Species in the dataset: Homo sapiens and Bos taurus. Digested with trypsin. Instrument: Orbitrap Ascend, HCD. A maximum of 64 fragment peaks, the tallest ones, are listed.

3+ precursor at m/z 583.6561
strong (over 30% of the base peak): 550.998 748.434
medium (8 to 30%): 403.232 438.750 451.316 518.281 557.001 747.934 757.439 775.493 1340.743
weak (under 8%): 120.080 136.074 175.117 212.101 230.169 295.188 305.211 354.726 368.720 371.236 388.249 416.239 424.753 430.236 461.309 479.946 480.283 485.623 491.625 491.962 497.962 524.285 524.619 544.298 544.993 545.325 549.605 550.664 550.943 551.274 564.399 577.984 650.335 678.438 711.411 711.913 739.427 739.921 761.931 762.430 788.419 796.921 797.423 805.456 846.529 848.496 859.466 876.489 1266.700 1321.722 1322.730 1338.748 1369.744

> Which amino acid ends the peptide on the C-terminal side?
Lysine, i.e. K.

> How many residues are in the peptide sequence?
9 residues long.

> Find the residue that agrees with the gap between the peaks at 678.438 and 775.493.
Gap 97.055: proline (P), residue mass 97.053.

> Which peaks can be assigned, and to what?
451.316,y1+
564.399,y2+
678.438,y3+
775.493,y4+
388.249,y4++
846.529,y5+
461.309,b1+
295.188,b2++
368.720,b3++
805.456,b4-H3PO4+
403.232,b4-H3PO4++
876.489,b5-H3PO4+
438.750,b5-H3PO4++
544.298,b7-H3PO4++
550.998,precursor-H3PO4+++
577.984,precursor-NH3+++
120.080,immonium F
305.211,cleaved tag

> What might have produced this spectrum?
- (+304.21)-RQFS(+79.97)APNLK(+304.21)	0.99

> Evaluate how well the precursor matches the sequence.
Compared with the calculated m/z (583.6617), the error amounts to -9.5 ppm.